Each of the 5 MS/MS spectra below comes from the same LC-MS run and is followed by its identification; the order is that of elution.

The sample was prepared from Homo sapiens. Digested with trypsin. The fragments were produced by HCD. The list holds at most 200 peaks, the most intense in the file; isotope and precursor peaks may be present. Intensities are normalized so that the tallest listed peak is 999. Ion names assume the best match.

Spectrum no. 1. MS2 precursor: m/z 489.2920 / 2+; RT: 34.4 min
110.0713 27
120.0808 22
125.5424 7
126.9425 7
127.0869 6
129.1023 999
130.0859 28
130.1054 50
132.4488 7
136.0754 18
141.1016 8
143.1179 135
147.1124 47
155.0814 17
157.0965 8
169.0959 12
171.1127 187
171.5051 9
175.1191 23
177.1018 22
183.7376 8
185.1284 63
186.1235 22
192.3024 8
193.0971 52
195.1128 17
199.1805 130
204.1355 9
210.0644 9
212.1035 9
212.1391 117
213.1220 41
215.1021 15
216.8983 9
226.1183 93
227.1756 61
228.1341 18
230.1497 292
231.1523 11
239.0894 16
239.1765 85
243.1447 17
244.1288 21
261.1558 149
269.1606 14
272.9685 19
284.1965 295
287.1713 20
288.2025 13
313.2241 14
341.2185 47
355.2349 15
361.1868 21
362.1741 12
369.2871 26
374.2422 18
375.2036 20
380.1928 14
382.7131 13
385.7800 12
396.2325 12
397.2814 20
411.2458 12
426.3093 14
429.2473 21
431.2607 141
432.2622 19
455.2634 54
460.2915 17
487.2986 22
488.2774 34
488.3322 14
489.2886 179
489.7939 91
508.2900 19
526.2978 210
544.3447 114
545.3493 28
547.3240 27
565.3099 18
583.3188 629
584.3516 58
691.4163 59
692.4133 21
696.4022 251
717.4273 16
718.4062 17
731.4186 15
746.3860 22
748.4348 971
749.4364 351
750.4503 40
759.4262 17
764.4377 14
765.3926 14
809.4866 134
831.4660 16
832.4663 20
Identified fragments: 147.1124 y1 | 261.1558 y2 | 374.2422 y3 | 431.2607 y4 | 544.3447 y5 | 691.4163 y6 | 748.4348 y7 | 230.1497 b2 | 287.1713 b3 | 547.3240 b5 | 717.4273 b7 | 831.4660 b8 | 129.1023 y1-18 | 130.0859 y1-17 | 243.1447 y2-18 | 244.1288 y2-17 | 212.1391 b2-18 | 213.1220 b2-17 | 269.1606 b3-18 | 489.2886 p^2 | 284.1965 internal LGL | 375.2036 internal GFLG | 120.0808 imm(F) | 130.1054 y1-18 13C | 231.1523 b2 13C | 432.2622 y4 13C | 489.7939 p^2 13C | 545.3493 y5 13C | 692.4133 y6 13C | 749.4364 y7 13C
Call: TKGFLGLNK, 99%

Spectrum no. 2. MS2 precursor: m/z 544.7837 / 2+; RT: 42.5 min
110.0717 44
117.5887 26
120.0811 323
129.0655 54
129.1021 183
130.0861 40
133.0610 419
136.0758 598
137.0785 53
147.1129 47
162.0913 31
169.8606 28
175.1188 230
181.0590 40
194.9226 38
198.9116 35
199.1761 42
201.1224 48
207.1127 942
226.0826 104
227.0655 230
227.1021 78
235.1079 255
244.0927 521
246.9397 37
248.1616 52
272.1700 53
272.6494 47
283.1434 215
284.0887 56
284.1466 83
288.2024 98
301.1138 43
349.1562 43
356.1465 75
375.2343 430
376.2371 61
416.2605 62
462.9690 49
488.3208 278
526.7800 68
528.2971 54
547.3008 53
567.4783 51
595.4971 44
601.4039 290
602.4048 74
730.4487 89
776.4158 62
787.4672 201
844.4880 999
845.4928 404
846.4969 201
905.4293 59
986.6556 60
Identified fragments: 175.1188 y1 | 288.2024 y2 | 375.2343 y3 | 488.3208 y4 | 601.4039 y5 | 730.4487 y6 | 787.4672 y7 | 844.4880 y8 | 244.0927 b2 | 301.1138 b3 | 226.0826 b2-18 | 227.0655 b2-17 | 284.0887 b3-17 | 201.1224 internal LS | 376.2371 y3 13C | 602.4048 y5 13C | 845.4928 y8 13C | 846.4969 y8 13C2
Call: DQGGELLSLR isolated at M+1, 90%

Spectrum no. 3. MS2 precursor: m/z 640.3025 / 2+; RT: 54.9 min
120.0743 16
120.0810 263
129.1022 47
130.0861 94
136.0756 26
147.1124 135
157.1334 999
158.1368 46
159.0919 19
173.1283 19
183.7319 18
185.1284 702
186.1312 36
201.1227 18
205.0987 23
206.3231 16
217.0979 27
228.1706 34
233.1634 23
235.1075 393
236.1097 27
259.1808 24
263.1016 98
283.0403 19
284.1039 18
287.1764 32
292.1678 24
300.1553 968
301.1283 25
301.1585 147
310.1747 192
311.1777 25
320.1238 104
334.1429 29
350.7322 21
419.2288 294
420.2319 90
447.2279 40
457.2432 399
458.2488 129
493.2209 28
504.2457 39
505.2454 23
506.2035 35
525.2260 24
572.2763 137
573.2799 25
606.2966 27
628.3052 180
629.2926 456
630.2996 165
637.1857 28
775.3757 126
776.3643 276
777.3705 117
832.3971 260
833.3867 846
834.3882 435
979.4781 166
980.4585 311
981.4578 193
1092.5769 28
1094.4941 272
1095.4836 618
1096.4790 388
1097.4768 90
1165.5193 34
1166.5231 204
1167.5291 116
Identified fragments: 147.1124 y1 | 310.1747 y2 | 457.2432 y3 | 572.2763 y4 | 629.2926 y5 | 776.3643 y6 | 833.3867 y7 | 980.4585 y8 | 1095.4836 y9 | 1166.5231 y10 | 185.1284 b2 | 300.1553 b3 | 447.2279 b4 | 504.2457 b5 | 129.1022 y1-18 | 130.0861 y1-17 | 292.1678 y2-18 | 157.1334 a2 | 419.2288 a4 | 205.0987 internal FG | 235.1075 internal DF-28 | 263.1016 internal DF | 320.1238 internal DFG | 334.1429 internal ADF | 120.0810 imm(F) | 136.0756 imm(Y) | 158.1368 a2 13C | 186.1312 b2 13C | 236.1097 internal DF-28 13C | 301.1585 b3 13C | 311.1777 y2 13C | 420.2319 a4 13C | 458.2488 y3 13C | 505.2454 b5 13C | 573.2799 y4 13C | 630.2996 y5 13C | 777.3705 y6 13C | 834.3882 y7 13C | 981.4578 y8 13C | 1096.4790 y9 13C | 1097.4768 y9 13C2 | 1167.5291 y10 13C
Call: LADFGFGN(deam)FYK, 99%

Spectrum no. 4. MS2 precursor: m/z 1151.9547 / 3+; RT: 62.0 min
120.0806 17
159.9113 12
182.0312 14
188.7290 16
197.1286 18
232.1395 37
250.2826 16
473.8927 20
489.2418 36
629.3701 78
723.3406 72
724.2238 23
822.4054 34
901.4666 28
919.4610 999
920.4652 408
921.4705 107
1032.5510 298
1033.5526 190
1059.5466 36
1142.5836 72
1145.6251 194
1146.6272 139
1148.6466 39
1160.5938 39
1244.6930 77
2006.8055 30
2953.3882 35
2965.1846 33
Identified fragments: 232.1395 y2 | 489.2418 y4 | 723.3406 y6 | 822.4054 y7 | 919.4610 y8 | 1032.5510 y9 | 1145.6251 y10 | 1244.6930 y11 | 629.3701 b6 | 901.4666 b9 | 1059.5466 b11 | 1160.5938 b12 | 1142.5836 b12-18 | 197.1286 internal PV | 120.0806 imm(F) | 920.4652 y8 13C | 921.4705 y8 13C2 | 1033.5526 y9 13C | 1146.6272 y10 13C
Call: LASPFLGSQSATPVLQAQGGLGGAVLLPVSFQEGR isolated at M+1, 90%

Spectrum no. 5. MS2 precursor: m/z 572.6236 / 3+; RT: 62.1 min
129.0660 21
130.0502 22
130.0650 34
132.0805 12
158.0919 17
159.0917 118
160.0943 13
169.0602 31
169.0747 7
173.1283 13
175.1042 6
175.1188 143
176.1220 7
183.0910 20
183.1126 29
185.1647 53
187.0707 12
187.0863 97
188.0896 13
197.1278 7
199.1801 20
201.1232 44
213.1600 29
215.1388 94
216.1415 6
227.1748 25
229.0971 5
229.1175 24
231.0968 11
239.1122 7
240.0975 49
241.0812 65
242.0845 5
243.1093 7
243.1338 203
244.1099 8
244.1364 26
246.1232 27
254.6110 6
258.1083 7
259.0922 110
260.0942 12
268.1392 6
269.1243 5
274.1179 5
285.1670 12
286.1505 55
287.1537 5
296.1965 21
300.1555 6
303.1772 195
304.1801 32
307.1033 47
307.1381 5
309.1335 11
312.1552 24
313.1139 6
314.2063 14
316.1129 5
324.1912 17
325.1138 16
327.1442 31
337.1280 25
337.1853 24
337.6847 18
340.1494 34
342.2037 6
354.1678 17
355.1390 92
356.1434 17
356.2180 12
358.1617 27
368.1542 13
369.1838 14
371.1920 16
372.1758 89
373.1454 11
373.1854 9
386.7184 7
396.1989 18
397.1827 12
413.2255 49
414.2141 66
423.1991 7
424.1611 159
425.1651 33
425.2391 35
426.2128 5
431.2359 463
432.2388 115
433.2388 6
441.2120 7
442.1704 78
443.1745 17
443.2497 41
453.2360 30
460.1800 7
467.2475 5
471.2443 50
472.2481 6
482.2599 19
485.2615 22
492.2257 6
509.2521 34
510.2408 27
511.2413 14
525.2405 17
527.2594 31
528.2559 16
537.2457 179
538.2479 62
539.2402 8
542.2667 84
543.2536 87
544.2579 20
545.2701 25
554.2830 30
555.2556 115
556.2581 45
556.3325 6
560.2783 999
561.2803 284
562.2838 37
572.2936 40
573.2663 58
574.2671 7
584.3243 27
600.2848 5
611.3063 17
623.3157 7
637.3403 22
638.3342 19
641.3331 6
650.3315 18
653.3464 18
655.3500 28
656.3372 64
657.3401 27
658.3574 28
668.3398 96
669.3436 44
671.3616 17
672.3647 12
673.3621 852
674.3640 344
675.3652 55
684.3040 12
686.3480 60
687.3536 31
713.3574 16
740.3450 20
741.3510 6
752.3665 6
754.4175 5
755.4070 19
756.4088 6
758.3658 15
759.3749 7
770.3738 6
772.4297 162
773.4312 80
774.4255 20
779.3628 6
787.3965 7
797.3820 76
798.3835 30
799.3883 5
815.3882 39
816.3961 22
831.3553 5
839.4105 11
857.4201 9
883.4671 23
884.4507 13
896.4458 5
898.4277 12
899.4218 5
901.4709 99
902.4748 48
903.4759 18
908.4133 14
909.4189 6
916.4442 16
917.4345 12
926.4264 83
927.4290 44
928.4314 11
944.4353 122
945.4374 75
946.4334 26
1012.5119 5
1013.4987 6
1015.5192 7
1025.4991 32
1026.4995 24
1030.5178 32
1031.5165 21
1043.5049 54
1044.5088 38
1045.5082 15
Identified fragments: 175.1188 y1 | 303.1772 y2 | 431.2359 y3 | 560.2783 y4 | 673.3621 y5 | 337.1853 y5^2 | 772.4297 y6 | 386.7184 y6^2 | 901.4709 y7 | 1030.5178 y8 | 187.0707 b2 | 460.1800 b4 | 686.3480 b6 | 815.3882 b7 | 944.4353 b8 | 1043.5049 b9 | 158.0919 y1-17 | 285.1670 y2-18 | 286.1505 y2-17 | 413.2255 y3-18 | 542.2667 y4-18 | 543.2536 y4-17 | 655.3500 y5-18 | 656.3372 y5-17 | 754.4175 y6-18 | 755.4070 y6-17 | 883.4671 y7-18 | 884.4507 y7-17 | 1012.5119 y8-18 | 169.0602 b2-18 | 355.1390 b3-18 | 442.1704 b4-18 | 555.2556 b5-18 | 668.3398 b6-18 | 797.3820 b7-18 | 926.4264 b8-18 | 1025.4991 b9-18 | 658.3574 a6 | 787.3965 a7 | 916.4442 a8 | 173.1283 internal SL-28 | 183.1126 internal SL-18 | 185.1647 internal VL-28 | 199.1801 internal LL-28 | 201.1232 internal SL | 213.1600 internal VL | 215.1388 internal LE-28 | 227.1748 internal LL | 229.1175 internal EV | 231.0968 internal EE-28 | 240.0975 internal EQ-18 | 241.0812 internal EE-18 | 243.1338 internal LE | 244.1099 internal GW | 246.1232 internal WS-28 | 258.1083 internal EQ | 259.0922 internal EE | 274.1179 internal WS | 296.1965 internal SLL-18 | 314.2063 internal SLL | 324.1912 internal EVL-18 | 340.1494 internal EEV-18 | 342.2037 internal EVL | 354.1678 internal LEE-18 | 356.2180 internal LLE | 358.1617 internal EEV | 371.1920 internal LEQ | 372.1758 internal LEE | 443.2497 internal SLLE | 471.2443 internal LEEV | 485.2615 internal LLEE | 159.0917 imm(W) | 160.0943 imm(W) 13C | 176.1220 y1 13C | 216.1415 internal LE-28 13C | 242.0845 internal EE-18 13C | 244.1364 internal LE 13C | 260.0942 internal EE 13C | 287.1537 y2-17 13C | 304.1801 y2 13C | 337.6847 y5^2 13C | 356.1434 b3-18 13C | 432.2388 y3 13C | 433.2388 y3 13C2 | 443.1745 b4-18 13C | 472.2481 internal LEEV 13C | 544.2579 y4-17 13C | 556.2581 b5-18 13C | 561.2803 y4 13C | 562.2838 y4 13C2 | 657.3401 y5-17 13C | 669.3436 b6-18 13C | 674.3640 y5 13C | 675.3652 y5 13C2 | 687.3536 b6 13C | 756.4088 y6-17 13C | 773.4312 y6 13C | 798.3835 b7-18 13C | 799.3883 b7-18 13C2 | 816.3961 b7 13C | 902.4748 y7 13C | 903.4759 y7 13C2 | 927.4290 b8-18 13C | 928.4314 b8-18 13C2 | 945.4374 b8 13C | 946.4334 b8 13C2 | 1026.4995 b9-18 13C | 1031.5165 y8 13C | 1044.5088 b9 13C | 1045.5082 b9 13C2
Call: EGWSLLEEVLEQQR, 99%